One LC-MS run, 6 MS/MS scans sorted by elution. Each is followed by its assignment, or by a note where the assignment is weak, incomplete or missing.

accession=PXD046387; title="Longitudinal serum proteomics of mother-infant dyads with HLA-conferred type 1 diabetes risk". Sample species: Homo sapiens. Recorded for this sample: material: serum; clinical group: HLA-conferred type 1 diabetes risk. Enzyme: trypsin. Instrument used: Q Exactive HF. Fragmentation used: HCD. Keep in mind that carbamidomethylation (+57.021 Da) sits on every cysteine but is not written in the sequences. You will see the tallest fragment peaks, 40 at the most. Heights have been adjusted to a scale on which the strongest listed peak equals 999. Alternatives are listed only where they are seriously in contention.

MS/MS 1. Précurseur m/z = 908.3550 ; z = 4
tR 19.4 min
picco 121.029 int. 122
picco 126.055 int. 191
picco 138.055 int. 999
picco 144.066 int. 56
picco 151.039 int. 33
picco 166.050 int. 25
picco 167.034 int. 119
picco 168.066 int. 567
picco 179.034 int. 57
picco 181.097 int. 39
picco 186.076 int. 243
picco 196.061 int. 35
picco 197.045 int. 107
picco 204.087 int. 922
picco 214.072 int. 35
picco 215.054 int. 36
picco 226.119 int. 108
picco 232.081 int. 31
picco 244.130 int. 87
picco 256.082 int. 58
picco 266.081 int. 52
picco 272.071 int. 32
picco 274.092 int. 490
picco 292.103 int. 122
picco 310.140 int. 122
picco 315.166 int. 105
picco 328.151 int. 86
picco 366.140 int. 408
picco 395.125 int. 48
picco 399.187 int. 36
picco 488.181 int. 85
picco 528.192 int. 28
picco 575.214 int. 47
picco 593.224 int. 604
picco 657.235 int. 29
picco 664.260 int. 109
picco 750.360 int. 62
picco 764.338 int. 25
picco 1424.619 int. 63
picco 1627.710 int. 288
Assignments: no assignments
ID: no peptide assigned
Precursor neutral mass: 3629.391 Da

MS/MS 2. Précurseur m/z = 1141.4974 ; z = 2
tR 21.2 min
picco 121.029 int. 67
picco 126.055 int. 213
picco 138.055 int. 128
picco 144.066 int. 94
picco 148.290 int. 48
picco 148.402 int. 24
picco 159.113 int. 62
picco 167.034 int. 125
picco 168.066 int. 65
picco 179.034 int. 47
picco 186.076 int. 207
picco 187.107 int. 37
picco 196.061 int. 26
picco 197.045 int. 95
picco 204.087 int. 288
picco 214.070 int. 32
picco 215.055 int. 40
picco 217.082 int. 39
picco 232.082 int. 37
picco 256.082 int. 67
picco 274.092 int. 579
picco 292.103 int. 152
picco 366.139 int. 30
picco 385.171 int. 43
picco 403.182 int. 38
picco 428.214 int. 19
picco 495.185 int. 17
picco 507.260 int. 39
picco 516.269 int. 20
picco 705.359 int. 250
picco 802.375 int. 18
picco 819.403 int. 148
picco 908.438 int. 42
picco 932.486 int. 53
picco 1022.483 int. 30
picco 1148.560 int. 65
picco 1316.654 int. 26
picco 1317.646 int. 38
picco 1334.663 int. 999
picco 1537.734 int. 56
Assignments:
507.26 y4
705.36 y6 +PT
819.40 y7 +N
932.49 y8 +I
1148.56 y10 +SE
187.11 b2 +SV
403.18 b4 +SE
516.27 b5 +I
802.38 y7-NH3
385.17 b4-H2O
159.11 a2
138.06 HexNAc fragment
144.07 HexNAc fragment
168.07 HexNAc-2H2O
186.08 HexNAc-H2O
204.09 HexNAc
274.09 NeuAc-H2O
292.10 NeuAc
366.14 HexHexNAc
1334.66 Y0
1537.73 Y1
217.08 internal-SE
428.21 internal-PTTQ
ID: SVSEINPTTQMK plus O-linked sugar of composition HexNAc1Hex1NeuAc2 (+947.323 Da), site not determined (confidence 90%)
Precursor neutral mass: 2280.980 Da

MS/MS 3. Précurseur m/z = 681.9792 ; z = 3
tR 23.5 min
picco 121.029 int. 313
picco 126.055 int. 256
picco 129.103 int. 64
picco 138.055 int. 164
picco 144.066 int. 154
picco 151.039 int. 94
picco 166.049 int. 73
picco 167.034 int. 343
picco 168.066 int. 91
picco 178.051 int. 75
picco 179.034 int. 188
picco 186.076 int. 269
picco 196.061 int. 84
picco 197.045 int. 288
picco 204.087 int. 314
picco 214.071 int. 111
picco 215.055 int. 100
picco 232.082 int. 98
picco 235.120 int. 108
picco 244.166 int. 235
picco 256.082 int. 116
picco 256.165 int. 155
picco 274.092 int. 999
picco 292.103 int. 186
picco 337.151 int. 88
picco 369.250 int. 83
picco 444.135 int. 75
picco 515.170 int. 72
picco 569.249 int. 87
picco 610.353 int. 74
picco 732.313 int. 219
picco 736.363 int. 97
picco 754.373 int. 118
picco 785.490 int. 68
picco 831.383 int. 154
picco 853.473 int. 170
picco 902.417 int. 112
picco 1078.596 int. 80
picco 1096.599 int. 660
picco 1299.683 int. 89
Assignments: no assignments
ID: no confident match
Precursor neutral mass: 2042.916 Da

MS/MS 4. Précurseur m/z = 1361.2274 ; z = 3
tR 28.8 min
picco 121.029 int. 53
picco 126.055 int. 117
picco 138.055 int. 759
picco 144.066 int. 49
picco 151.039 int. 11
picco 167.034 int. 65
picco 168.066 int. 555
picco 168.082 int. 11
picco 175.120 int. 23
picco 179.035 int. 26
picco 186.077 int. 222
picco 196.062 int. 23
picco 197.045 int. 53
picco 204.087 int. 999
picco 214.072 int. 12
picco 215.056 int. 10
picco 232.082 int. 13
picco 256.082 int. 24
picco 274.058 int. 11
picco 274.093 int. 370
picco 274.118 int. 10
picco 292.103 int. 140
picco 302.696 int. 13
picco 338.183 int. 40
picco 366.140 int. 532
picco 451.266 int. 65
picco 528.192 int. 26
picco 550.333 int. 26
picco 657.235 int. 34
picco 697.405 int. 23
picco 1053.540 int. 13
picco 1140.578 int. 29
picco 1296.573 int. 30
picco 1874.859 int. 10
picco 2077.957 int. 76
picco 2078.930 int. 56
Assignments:
175.12 y1 +R
338.18 y2 +Y
451.27 y3 +L
550.33 y4 +V
697.41 y5 +F
1053.54 y8 +NNQ
1140.58 y9 +S
138.06 HexNAc fragment
144.07 HexNAc fragment
168.07 HexNAc-2H2O
186.08 HexNAc-H2O
204.09 HexNAc
274.09 NeuAc-H2O
292.10 NeuAc
366.14 HexHexNAc
528.19 Hex2HexNAc
657.24 HexHexNAcNeuAc
1874.86 Y0
2077.96 Y1
ID: YNSQN[Glycan:HexNAc4Hex5NeuAc2]QSNNQFVLYR selected as M+2 (confidence 90%)
Explained intensity: 88%
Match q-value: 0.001
Organism: Homo sapiens
Precursor neutral mass: 4080.660 Da (M+2 peak)

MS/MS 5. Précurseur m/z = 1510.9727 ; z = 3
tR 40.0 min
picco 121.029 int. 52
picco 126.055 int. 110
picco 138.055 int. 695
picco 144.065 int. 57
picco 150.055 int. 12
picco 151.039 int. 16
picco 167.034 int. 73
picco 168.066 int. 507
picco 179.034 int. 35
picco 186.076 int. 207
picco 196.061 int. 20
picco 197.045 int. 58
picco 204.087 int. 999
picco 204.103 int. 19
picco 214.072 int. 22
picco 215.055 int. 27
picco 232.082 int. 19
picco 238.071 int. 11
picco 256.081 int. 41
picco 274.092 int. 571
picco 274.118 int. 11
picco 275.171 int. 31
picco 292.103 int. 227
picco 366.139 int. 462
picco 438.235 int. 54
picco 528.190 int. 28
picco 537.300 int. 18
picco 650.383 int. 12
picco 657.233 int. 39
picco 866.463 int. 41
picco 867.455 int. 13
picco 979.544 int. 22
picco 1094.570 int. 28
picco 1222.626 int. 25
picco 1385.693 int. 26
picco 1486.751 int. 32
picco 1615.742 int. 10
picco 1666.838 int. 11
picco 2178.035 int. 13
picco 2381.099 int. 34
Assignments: no assignments
ID: unknown
Precursor neutral mass: 4529.896 Da

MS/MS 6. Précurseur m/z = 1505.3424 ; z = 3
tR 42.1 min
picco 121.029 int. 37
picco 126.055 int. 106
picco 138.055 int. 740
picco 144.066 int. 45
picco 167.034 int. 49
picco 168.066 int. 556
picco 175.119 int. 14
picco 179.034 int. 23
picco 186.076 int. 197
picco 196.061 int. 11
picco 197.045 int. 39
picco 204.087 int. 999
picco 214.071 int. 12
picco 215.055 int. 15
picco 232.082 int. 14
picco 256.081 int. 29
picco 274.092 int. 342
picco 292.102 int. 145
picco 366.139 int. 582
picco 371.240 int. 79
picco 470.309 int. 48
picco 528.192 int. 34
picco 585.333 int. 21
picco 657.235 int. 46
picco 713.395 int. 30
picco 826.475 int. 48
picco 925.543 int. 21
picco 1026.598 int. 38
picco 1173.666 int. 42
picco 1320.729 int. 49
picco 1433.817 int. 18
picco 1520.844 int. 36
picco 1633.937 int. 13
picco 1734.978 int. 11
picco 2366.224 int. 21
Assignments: no assignments
ID: not identified
Precursor neutral mass: 4513.005 Da